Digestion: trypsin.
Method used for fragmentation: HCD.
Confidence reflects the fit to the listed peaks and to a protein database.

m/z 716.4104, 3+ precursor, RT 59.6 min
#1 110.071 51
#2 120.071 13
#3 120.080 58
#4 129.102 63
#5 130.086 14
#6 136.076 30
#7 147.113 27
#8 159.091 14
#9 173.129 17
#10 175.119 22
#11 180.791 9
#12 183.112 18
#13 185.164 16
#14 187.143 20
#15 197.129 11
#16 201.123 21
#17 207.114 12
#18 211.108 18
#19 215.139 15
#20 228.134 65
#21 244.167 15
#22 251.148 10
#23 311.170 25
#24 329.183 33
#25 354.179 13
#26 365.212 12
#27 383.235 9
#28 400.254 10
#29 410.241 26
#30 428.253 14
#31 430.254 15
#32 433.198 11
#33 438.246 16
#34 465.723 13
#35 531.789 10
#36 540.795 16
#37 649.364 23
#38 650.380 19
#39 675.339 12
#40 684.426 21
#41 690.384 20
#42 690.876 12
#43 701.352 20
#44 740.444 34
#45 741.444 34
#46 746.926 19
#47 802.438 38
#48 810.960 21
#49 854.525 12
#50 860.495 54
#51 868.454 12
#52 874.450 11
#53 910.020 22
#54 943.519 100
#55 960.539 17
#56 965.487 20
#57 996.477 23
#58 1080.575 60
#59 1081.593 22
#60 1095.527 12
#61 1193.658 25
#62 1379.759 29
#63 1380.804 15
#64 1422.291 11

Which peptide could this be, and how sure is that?
LNTVVQISVIHPVEQTLTR - near certain

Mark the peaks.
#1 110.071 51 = Imm-H
#2 120.071 13 = ?
#3 120.080 58 = ?
#4 129.102 63 = ?
#5 130.086 14 = ?
#6 136.076 30 = ?
#7 147.113 27 = ?
#8 159.091 14 = ?
#9 173.129 17 = int. TV-CO
#10 175.119 22 = y1
#11 180.791 9 = ?
#12 183.112 18 = int. TV-H2O
#13 185.164 16 = ?
#14 187.143 20 = int. TL-CO
#15 197.129 11 = int. PV
#16 201.123 21 = int. TV
#17 207.114 12 = ?
#18 211.108 18 = b2-NH3
#19 215.139 15 = int. TL
#20 228.134 65 = b2
#21 244.167 15 = ?
#22 251.148 10 = int. IH
#23 311.170 25 = b3-H2O
#24 329.183 33 = b3
#25 354.179 13 = ?
#26 365.212 12 = ?
#27 383.235 9 = ?
#28 400.254 10 = a4
#29 410.241 26 = b4-H2O
#30 428.253 14 = b4
#31 430.254 15 = ?
#32 433.198 11 = ?
#33 438.246 16 = ?
#34 465.723 13 = ?
#35 531.789 10 = y9-H2O 2+
#36 540.795 16 = y9 2+
#37 649.364 23 = ?
#38 650.380 19 = ?
#39 675.339 12 = ?
#40 684.426 21 = ?
#41 690.384 20 = y12 2+
#42 690.876 12 = ?
#43 701.352 20 = ?
#44 740.444 34 = ?
#45 741.444 34 = ?
#46 746.926 19 = y13 2+
#47 802.438 38 = y14-NH3 2+
#48 810.960 21 = y14 2+
#49 854.525 12 = ?
#50 860.495 54 = y15 2+
#51 868.454 12 = ?
#52 874.450 11 = ?
#53 910.020 22 = y16 2+
#54 943.519 100 = y8
#55 960.539 17 = y17 2+
#56 965.487 20 = ?
#57 996.477 23 = ?
#58 1080.575 60 = y9
#59 1081.593 22 = ?
#60 1095.527 12 = ?
#61 1193.658 25 = y10
#62 1379.759 29 = y12
#63 1380.804 15 = ?
#64 1422.291 11 = ?

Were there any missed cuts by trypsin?
There are none.

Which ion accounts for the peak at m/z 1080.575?
The signal at m/z 1080.575 corresponds to y9, namely the last 9 residues (HPVEQTLTR), charge 1+.